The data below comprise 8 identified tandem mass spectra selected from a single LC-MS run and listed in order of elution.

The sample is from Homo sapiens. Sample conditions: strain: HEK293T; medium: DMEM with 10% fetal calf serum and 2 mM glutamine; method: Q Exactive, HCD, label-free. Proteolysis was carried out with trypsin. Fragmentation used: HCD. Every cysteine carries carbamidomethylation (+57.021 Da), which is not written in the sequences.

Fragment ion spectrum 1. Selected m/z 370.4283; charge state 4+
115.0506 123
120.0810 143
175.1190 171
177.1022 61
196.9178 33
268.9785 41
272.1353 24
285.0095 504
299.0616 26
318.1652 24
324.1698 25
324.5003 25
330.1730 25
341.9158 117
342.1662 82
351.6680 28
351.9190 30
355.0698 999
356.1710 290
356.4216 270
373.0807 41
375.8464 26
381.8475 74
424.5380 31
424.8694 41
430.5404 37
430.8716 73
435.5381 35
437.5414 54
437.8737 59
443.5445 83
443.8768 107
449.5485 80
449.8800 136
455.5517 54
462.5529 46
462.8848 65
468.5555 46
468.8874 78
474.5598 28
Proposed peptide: GGGFGDRDRDRDR (confidence 90%)
Protein: Probable ATP-dependent RNA helicase DDX17 (DDX17, Q92841)
Peaks accounted for:
115.05	b(2)
120.08	imm(F)
175.12	y(1)
272.14	y(2)-H2O
330.17	y(7)+++
341.92	y(11)++++
342.17	y(11)++++ iso1
356.17	y(12)++++
356.42	y(12)++++ iso1
455.55	y(11)+++
474.56	y(12)+++

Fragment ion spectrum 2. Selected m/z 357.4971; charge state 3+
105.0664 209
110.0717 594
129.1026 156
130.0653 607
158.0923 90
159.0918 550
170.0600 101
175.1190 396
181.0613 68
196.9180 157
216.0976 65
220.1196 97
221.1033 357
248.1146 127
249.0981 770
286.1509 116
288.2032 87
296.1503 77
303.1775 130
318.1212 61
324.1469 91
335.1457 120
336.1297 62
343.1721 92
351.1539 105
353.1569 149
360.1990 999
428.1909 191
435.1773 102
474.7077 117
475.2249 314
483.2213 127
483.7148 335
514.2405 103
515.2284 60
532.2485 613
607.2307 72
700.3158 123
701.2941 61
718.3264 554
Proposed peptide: SQHWGDGQR (confidence 99%)
Protein: Trinucleotide repeat-containing gene 6C protein (TNRC6C, Q9HCJ0)
Peaks accounted for:
110.07	imm(H)
158.09	y(1)-NH3
159.09	imm(W)
175.12	y(1)
216.10	b(2)
286.15	y(2)-NH3
296.15	internal HW-CO
303.18	y(2)
324.15	internal HW
335.15	b(3)-H2O
336.13	b(3)-NH3
343.17	y(3)-NH3
351.15	y(6)-NH3++
353.16	b(3)
360.20	y(3)
475.22	y(4)
483.22	y(8)-H2O++
483.71	y(8)-NH3++
514.24	y(5)-H2O
532.25	y(5)
700.32	y(6)-H2O
701.29	y(6)-NH3
718.33	y(6)

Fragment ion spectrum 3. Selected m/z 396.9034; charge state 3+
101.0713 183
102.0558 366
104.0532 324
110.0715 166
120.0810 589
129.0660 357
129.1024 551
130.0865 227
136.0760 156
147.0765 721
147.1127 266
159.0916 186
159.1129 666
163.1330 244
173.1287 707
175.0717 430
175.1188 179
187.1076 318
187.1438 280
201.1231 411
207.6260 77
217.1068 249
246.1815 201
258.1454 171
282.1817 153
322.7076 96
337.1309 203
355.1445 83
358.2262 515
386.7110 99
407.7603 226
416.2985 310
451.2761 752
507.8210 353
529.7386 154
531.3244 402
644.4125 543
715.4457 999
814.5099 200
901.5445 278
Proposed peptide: SSLSVALDKLR (confidence 99%)
Protein: E3 ubiquitin-protein ligase MIB2 (MIB2, Q96AX9)
Peaks accounted for:
147.08	a(2)
159.11	internal SV-CO
173.13	internal SL-CO
175.07	b(2)
175.12	y(1)
187.11	internal SV
201.12	internal SL
258.15	internal SVA
322.71	y(5)++
358.23	y(6)++
407.76	y(7)++
416.30	y(3)
451.28	y(8)++
507.82	y(9)++
531.32	y(4)
644.41	y(5)
715.45	y(6)
814.51	y(7)
901.54	y(8)

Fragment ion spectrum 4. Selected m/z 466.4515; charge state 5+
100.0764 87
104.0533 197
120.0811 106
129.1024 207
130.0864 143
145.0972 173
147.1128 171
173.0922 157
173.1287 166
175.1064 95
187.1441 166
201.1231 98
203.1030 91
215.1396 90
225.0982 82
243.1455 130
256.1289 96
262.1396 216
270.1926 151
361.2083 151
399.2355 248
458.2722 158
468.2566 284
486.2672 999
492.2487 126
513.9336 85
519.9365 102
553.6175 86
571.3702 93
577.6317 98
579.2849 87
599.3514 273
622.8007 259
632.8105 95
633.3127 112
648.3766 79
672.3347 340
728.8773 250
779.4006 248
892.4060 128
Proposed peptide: RLESIATTLVSHKADVDMVDK (confidence 99%)
Protein: Rabankyrin-5 (ANKFY1, Q9P2R3)
Peaks accounted for:
104.05	imm(M)
129.10	y(1)-H2O
130.09	y(1)-NH3
145.10	internal AT-CO
147.11	y(1)
173.09	internal AT
173.13	internal SI-CO
175.11	internal TT-CO
187.14	internal TL-CO
201.12	internal SI
203.10	internal TT
215.14	internal TL
225.10	internal SH
262.14	y(2)
270.19	b(2)
361.21	y(3)
399.24	b(3)
458.27	a(4)
468.26	b(4)-H2O
486.27	b(4)
492.25	y(4)
519.94	y(14)+++
553.62	y(15)+++
579.28	y(10)++
599.35	b(5)
622.80	y(11)++
672.33	y(12)++
728.88	y(13)++
779.40	y(14)++
892.41	y(8)

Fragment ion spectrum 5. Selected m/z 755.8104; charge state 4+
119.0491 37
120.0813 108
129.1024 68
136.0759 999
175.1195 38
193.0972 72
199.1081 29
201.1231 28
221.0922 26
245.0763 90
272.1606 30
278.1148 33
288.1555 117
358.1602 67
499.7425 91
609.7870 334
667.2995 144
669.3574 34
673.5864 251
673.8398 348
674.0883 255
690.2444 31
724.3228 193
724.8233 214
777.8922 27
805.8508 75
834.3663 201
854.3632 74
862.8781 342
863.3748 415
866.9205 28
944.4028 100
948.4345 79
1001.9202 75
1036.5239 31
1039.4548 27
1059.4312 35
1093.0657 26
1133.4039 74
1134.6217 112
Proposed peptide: GAYGGGYGGYDDYGGYNDGYGFGSDRFGR (confidence 90%)
Protein: Heterogeneous nuclear ribonucleoprotein H2 (HNRNPH2, P55795)
Peaks accounted for:
120.08	imm(F)
136.08	imm(Y)
175.12	y(1)
193.10	internal YG-CO
221.09	internal YG
278.11	internal YN
499.74	y(9)++
609.79	y(11)++
667.30	y(12)++
724.32	y(13)++
724.82	y(13)++ iso1
805.85	y(14)++
834.37	y(15)++
854.36	y(16)-NH3++
862.88	y(16)++
863.37	y(16)++ iso1
944.40	y(17)++
1001.92	y(18)++
1059.43	y(19)++
1133.40	b(12)

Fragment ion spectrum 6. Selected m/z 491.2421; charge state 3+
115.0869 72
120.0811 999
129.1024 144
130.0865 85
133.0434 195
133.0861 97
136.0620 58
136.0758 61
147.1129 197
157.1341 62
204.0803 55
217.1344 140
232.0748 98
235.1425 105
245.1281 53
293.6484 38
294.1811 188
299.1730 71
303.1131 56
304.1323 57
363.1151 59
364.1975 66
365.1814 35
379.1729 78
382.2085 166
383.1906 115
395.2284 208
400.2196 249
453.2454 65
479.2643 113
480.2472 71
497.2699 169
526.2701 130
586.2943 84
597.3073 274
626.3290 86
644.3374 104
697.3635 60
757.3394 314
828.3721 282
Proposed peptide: QGLTPFACAMTFK (confidence 99%)
Protein: Rabankyrin-5 (ANKFY1, Q9P2R3)
Peaks accounted for:
120.08	imm(F)
129.10	y(1)-H2O
130.09	y(1)-NH3
133.04	imm(C(cam))
147.11	y(1)
204.08	internal AC-CO
217.13	internal PF-CO
232.07	internal AC
245.13	internal PF
294.18	y(2)
299.17	b(3)
303.11	internal ACA
304.13	internal AMT
363.12	internal CAM
379.17	y(6)++
382.21	b(4)-H2O
383.19	b(4)-NH3
395.23	y(3)
400.22	b(4)
479.26	b(5)-H2O
480.25	b(5)-NH3
497.27	b(5)
526.27	y(4)
597.31	y(5)
626.33	b(6)-H2O
644.34	b(6)
697.36	b(7)-H2O
757.34	y(6)
828.37	y(7)

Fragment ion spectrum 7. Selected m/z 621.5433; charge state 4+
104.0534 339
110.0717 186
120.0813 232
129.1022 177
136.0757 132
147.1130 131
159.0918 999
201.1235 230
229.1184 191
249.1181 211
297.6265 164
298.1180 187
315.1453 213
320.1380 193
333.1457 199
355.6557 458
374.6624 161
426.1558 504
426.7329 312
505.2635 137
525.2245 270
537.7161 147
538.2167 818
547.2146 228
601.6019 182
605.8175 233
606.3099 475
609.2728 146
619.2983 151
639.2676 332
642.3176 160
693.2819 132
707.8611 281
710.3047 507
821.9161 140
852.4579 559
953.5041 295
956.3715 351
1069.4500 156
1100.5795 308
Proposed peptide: HGACVNAMDLWQFTPLHEAASK (confidence 99%)
Peaks accounted for:
104.05	imm(M)
110.07	imm(H)
120.08	imm(F)
129.10	y(1)-H2O
147.11	y(1)
159.09	imm(W)
201.12	internal DL-CO
229.12	internal DL
315.15	internal WQ
320.14	b(6)++
355.66	b(7)++
426.16	b(4)
426.73	y(8)++
505.26	y(5)
525.22	b(5)
605.82	y(11)-H2O++
606.31	y(11)-NH3++
639.27	b(6)
642.32	y(6)
693.28	b(7)-NH3
707.86	y(12)++
710.30	b(7)
821.92	y(14)++
852.46	y(8)
953.50	y(9)
956.37	b(9)
1069.45	b(10)
1100.58	y(10)

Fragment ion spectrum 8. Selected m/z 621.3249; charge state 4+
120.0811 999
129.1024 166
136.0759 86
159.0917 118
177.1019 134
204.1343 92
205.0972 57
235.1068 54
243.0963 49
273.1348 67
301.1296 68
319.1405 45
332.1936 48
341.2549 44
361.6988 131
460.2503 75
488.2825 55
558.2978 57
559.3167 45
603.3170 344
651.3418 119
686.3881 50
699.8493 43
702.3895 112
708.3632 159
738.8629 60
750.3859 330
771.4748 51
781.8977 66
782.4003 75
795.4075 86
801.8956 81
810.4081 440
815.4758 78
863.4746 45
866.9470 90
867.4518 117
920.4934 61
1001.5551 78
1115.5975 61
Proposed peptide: KIVM[Oxidation]DFLGFNWNWINKQQGK (confidence 99%)
Protein: Hypoxia-inducible factor 1-alpha inhibitor (HIF1AN, Q9NWT6)
Peaks accounted for:
120.08	imm(F)
129.10	y(1)-H2O
159.09	imm(W)
177.10	internal GF-CO
204.13	y(2)
205.10	internal GF
273.13	internal NW-CO
301.13	internal NW
319.14	internal GFN
332.19	y(3)
341.25	b(3)
460.25	y(4)
558.30	y(9)++
603.32	b(5)
651.34	y(10)++
686.39	b(6)-CH4SO
699.85	y(11)-NH3++
702.39	y(6)
708.36	y(11)++
750.39	b(6)
781.90	y(12)++
782.40	y(12)++ iso1
801.90	y(13)-NH3++
810.41	y(13)++
815.48	y(7)
863.47	b(7)
866.95	y(14)++
867.45	y(14)++ iso1
920.49	b(8)
1001.56	y(8)
1115.60	y(9)